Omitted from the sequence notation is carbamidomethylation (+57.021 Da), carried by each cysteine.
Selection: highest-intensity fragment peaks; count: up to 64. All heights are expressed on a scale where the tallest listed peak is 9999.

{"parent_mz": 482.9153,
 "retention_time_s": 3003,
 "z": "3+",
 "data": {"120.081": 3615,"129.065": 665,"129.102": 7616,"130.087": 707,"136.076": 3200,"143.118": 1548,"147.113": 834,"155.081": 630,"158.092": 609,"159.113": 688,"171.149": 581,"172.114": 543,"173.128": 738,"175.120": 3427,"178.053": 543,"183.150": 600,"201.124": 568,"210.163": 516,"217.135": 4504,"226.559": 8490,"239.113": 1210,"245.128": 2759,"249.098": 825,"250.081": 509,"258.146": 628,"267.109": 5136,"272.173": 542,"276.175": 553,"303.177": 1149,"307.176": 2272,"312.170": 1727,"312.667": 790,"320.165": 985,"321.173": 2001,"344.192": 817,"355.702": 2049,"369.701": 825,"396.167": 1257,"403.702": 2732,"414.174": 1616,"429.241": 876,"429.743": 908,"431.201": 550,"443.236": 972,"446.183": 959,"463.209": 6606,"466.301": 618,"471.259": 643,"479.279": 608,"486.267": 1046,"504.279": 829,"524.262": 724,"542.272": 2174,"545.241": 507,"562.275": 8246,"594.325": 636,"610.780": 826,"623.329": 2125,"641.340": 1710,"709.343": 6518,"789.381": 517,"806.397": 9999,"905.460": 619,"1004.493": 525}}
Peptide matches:
* HEFKVPFVCGAR (0.99)
Modified residues: only the fixed ones; Molecular formula: C66H99N19O16S; Monoisotopic mass: 1445.7238 Da; Bond coverage: 9 of 11; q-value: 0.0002; From protein: Pyridoxal 5'-phosphate synthase subunit PdxS (pdxS, A0ABX5QT63); Species: Fervidobacterium changbaicum; Observed mass: 1445.724 Da
Assigned peaks: 120.08 [imm(F)], 129.07 [internal GA], 158.09 [y_1-NH3], 175.12 [y_1], 217.14 [internal PF-CO], 239.11 [a_2], 245.13 [internal PF], 249.10 [b_2-H2O], 267.11 [b_2], 303.18 [y_3], 312.17 [b_5-H2O++], 321.17 [b_5++], 369.70 [b_6++], 396.17 [b_3-H2O], 403.70 [y_7++], 414.17 [b_3], 443.24 [b_7++], 446.18 [y_4-NH3], 463.21 [y_4], 504.28 [internal EFKV], 524.26 [b_4-H2O], 542.27 [b_4], 562.28 [y_5], 623.33 [b_5-H2O], 641.34 [b_5], 709.34 [y_6], 806.40 [y_7], 905.46 [y_8]

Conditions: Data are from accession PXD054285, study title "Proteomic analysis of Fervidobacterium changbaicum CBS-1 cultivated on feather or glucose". Species: Fervidobacterium changbaicum. Conditions of this sample: strain: CBS-1; genome: CP026721. Cleaved with trypsin. The experiment used Orbitrap Exploris 480 as its mass spectrometer.